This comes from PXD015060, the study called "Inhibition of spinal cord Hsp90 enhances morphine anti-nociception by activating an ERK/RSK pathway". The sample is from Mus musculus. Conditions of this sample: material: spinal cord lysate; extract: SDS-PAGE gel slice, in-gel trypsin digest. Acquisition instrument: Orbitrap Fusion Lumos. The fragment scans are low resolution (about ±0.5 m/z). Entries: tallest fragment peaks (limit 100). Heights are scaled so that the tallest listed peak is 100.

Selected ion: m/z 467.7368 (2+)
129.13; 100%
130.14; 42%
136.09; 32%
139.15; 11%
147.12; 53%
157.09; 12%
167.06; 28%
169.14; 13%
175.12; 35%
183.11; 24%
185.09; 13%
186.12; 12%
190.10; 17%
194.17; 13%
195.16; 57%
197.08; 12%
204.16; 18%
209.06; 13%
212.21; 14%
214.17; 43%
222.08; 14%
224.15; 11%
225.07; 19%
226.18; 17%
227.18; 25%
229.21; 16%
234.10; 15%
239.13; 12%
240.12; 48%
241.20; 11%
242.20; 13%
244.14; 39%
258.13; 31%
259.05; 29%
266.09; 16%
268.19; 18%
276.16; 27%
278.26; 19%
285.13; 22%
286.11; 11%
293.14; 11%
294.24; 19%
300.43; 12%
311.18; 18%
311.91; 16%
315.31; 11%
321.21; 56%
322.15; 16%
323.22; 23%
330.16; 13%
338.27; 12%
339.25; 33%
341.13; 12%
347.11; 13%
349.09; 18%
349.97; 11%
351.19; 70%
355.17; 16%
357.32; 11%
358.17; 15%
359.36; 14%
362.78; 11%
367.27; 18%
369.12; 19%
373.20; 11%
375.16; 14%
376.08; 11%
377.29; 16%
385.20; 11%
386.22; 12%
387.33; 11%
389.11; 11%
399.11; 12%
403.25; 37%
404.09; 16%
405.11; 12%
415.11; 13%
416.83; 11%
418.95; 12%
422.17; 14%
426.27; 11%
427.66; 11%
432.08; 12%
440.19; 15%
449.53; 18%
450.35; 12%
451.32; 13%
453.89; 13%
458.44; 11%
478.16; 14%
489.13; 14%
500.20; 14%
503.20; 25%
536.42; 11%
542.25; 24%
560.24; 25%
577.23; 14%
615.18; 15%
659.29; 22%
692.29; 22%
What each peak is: {"147.12": "y1", "489.13": "y4", "659.29": "y6", "276.16": "b2", "129.13": "y1-H2O", "258.13": "b2-H2O", "347.11": "a3", "358.17": "b3-NH3 or y3-NH3", "375.16": "b3 or y3", "542.25": "b5-H2O or y5-H2O", "560.24": "y5 or b5"}
ID: M(ox)QVANIDK (prob. 0.55); or QM(ox)VANVEK (prob. 0.05); or another sequence or form (prob. 0.40)
Measured neutral mass: 933.459 Da